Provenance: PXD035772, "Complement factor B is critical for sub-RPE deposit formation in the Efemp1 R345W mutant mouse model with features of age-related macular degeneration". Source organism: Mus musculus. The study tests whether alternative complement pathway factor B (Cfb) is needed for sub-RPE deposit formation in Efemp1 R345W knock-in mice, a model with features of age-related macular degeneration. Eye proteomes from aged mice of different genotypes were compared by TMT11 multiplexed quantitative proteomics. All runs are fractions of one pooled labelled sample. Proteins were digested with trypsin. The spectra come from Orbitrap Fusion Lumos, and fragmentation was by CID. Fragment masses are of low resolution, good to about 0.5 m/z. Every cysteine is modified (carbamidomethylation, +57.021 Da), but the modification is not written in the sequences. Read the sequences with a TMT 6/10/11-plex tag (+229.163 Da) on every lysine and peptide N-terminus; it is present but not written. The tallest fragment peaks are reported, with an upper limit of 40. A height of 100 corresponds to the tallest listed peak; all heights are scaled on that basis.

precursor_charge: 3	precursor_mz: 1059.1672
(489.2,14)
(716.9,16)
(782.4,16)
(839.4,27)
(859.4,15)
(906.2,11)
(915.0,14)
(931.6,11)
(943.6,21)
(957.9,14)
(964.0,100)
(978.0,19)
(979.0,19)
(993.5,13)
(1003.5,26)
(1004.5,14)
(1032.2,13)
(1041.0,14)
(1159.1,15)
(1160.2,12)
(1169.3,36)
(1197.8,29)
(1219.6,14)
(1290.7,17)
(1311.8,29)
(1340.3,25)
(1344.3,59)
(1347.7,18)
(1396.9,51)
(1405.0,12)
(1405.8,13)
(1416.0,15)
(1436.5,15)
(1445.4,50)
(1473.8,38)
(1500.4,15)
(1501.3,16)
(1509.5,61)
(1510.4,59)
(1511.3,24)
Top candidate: GPP[Oxidation]GPMGPP[Oxidation]GLAGPP[Oxidation]GESGREGSP[Oxidation]GAEGSP[Oxidation]GR
How sure: very low
Peak identities: y31(3+) at 964.0; b27(2+) at 1344.3; y30(2+) at 1396.9; y31(2+) at 1445.4; y25(2+) at 1169.3; y26(2+) at 1197.8; y28(2+) at 1311.8; b7 at 839.4; y11 at 1003.5; y29(2+) at 1340.3; y20(2+) at 943.6; y21(2+) at 979.0; b13 at 1347.7; b12 at 1290.7; b31(2+) at 1501.3; y15(2+) at 716.9; b6 at 782.4; y9 at 859.4; b29(2+) at 1416.0; b23(2+) at 1159.1; b11 at 1219.6; y19(2+) at 915.0; y5 at 489.2; y11+i at 1004.5; y30(3+) at 931.6